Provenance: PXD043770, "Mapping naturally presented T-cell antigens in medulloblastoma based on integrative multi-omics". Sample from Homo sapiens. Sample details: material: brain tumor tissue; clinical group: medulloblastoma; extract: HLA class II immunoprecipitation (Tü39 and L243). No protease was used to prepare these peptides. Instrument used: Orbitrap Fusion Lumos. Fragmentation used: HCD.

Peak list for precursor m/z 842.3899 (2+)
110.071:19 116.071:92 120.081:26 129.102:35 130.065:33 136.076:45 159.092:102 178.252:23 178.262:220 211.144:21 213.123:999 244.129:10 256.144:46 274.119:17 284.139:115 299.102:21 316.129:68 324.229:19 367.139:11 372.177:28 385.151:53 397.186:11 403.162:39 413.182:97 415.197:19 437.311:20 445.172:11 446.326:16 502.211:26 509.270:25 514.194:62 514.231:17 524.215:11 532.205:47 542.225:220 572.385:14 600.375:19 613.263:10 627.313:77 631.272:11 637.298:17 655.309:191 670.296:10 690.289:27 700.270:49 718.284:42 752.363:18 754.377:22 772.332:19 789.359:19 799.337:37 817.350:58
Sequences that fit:
1. ESWEWVPWEELPP [0.99]
Modifications: none
Calculated mass: 1682.7617 Da
Taxon: Homo sapiens
Precursor neutral mass: 1682.765 Da
Order taken from the database: E1-W3, P7-L11
Matched peaks: 116.07 = y1 | 213.12 = y2 | 403.16 = b3 | 532.21 = b4 | 718.28 = b5 | 817.35 = b6 | 752.36 = y6-H2O | 385.15 = b3-H2O | 514.19 = b4-H2O | 700.27 = b5-H2O | 799.34 = b6-H2O | 690.29 = a5 | 789.36 = a6 | 211.14 = int. LP | 256.14 = int. PW-CO | 274.12 = int. SW | 284.14 = int. PW | 316.13 = int. WE | 372.18 = int. EEL | 397.19 = int. EWV-H2O | 413.18 = int. PWE | 415.20 = int. EWV | 445.17 = int. WEE | 502.21 = int. WEW | 542.23 = int. PWEE | 655.31 = int. PWEEL | 159.09 = immonium W